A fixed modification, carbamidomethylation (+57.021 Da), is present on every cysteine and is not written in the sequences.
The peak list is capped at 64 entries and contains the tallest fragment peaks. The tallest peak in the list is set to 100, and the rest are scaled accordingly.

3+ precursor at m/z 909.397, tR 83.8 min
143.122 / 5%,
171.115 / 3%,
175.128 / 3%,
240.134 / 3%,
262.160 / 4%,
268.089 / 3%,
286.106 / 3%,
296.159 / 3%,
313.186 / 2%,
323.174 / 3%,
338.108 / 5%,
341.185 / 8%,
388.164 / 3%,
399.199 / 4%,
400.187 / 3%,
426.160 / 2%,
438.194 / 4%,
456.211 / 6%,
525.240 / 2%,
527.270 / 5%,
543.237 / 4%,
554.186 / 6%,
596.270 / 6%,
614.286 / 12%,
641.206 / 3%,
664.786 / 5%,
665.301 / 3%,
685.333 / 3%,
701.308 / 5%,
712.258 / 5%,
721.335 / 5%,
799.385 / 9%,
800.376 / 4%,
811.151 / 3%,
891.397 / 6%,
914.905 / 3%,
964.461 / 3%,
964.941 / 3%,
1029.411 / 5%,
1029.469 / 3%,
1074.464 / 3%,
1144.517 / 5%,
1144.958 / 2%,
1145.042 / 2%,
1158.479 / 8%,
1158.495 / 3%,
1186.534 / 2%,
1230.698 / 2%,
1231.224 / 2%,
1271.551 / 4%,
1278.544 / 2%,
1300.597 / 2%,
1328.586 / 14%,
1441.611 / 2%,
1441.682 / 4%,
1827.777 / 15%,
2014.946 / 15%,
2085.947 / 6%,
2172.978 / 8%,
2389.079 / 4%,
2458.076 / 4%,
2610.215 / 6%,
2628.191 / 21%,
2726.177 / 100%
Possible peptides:
  GIS[+79.9663]TDSASVNCLLGLEDDNASQHSR	highly likely
  GIST[+79.9663]DSASVNCLLGLEDDNASQHSR	less likely
Too few site-determining ions to place the modification firmly.
Mods: phosphorylation on S3 | Chemical formula: C105H173N34O47PS | Share of listed intensity explained: 70%
Matched peaks under the best match:
527.27,y4
685.33,y6
799.39,y7
400.19,y7^2
1158.48,y10
1271.55,y11
1328.59,y12
664.79,y12^2
1441.68,y13
721.34,y13^2
914.91,y16^2
964.46,y17^2
2014.95,y18
2085.95,y19
2172.98,y20
1144.52,y21^2
2389.08,y22
1278.54,y23^2
171.12,b2
338.11,b3
554.19,b5
641.21,b6
712.26,b7
1186.53,y22-17^2
2458.08,y23-98
240.13,b3-98
341.19,b4-98
456.21,b5-98
543.24,b6-98
614.29,b7-98
701.31,b8-98
800.38,b9-98
1074.46,b11-98
1300.60,b13-98
2726.18,precursor
388.16,internal NCL

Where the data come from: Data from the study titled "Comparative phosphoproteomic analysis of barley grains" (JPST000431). Experimental condition: organism: Hordeum vulgare; material: seed embryo; extract: phosphopeptide enrichment (HAMMOC). The peptides come from proteins digested with trypsin. Mass spectrometer used: TripleTOF 5600.